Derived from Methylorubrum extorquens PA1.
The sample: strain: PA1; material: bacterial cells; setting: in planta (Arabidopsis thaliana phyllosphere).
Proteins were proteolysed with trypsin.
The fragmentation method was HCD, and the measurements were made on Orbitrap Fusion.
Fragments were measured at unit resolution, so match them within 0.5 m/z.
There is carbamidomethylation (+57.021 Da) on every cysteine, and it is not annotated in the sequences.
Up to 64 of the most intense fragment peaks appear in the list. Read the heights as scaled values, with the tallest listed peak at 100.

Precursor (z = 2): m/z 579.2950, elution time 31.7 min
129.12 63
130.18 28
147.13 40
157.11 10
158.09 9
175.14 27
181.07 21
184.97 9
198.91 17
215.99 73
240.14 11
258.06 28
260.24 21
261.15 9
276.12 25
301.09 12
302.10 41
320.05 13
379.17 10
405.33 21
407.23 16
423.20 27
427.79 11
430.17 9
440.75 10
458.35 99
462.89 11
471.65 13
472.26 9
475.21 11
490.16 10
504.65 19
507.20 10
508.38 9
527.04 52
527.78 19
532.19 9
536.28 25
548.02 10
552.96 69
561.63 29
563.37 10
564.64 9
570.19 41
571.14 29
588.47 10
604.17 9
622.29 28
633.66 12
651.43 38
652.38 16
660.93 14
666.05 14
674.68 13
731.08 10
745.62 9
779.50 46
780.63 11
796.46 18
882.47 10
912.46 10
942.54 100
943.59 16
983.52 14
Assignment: SQYKDIFEK (near certain, 99%)
Monoisotopic mass: 1156.5764 Da; Error: -0.9 ppm; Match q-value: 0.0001; Neutral mass: 1156.575 Da; Order not fixed by the main ion series: S1-Q2
Interpreted peaks:
147.13 → y(1)
276.12 → y(2)
423.20 → y(3)
536.28 → y(4)
651.43 → y(5)
779.50 → y(6)
942.54 → y(7)
215.99 → b(2)
379.17 → b(3)
507.20 → b(4)
622.29 → b(5)
882.47 → b(7)
129.12 → y(1)-H2O
983.52 → a(8)
570.19 → parent-H2O²⁺
652.38 → y(5) 13C
780.63 → y(6) 13C
943.59 → y(7) 13C